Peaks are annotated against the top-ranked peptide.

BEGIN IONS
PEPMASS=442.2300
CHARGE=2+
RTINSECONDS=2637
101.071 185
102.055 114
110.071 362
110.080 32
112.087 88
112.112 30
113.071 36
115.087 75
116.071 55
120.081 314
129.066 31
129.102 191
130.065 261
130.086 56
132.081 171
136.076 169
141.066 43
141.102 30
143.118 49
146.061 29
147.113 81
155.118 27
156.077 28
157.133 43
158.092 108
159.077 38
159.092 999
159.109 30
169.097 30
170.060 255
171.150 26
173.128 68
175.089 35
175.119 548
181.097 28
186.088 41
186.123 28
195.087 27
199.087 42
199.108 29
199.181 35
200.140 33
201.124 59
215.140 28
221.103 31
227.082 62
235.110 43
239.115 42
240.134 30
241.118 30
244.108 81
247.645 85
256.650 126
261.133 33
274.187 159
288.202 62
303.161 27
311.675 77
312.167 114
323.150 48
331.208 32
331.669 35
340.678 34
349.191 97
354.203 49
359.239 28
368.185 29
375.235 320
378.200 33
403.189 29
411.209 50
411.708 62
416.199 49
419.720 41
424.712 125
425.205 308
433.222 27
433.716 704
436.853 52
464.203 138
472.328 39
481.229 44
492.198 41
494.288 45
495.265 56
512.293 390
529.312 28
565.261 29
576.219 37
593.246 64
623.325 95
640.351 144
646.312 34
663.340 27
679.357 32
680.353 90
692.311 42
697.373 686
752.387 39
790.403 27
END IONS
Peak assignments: y1+ +R (175.119); y2+ +V (274.187); y3+ +T (375.235); y4+ +H (512.293); y4++ (256.650); y5+ +Q (640.351); y6+ +G (697.373); y6++ (349.191); b2+ +WG (244.108); y1-NH3+ (158.092); y4-NH3+ (495.265); y4-H2O++ (247.645); y5-NH3+ (623.325); y5-H2O++ (311.675); y5-NH3++ (312.167); y6-H2O+ (679.357); y6-NH3+ (680.353); y6-NH3++ (340.678); b4-NH3+ (492.198); b5-NH3+ (593.246); b6-NH3+ (692.311); p-H2O++ (433.222); p-NH3++ (433.716); internal TV-CO (173.128); internal GQ (186.088); internal TV (201.124); internal HT-H2O (221.103); internal HT (239.115); imm Q (101.071); imm H (110.071); imm R-NH3 (112.087); imm W (159.092)
Sequences that fit:
* WGQHTVR - confident
PTMs: none
Elemental formula: C39H58N14O10
Precursor mass error: -0.7 ppm
Backbone bonds with an ion: 6 of 6
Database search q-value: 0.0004
Source protein: Polyribonucleotide nucleotidyltransferase (pnp, Q1LPW7)
Protein positions: 13-19
Organism: Cupriavidus metallidurans
Measured neutral mass: 882.445 Da
Specificity: one end was not made by the enzyme
Order not fixed by the main ion series: none

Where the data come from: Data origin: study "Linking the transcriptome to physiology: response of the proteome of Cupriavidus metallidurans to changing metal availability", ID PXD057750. Biological source: Cupriavidus metallidurans CH34. Recorded for this sample: medium: Tris-buffered mineral salt medium with sodium gluconate. Protease used: trypsin. MS2 spectra: HCD, acquired on Orbitrap Exploris 480.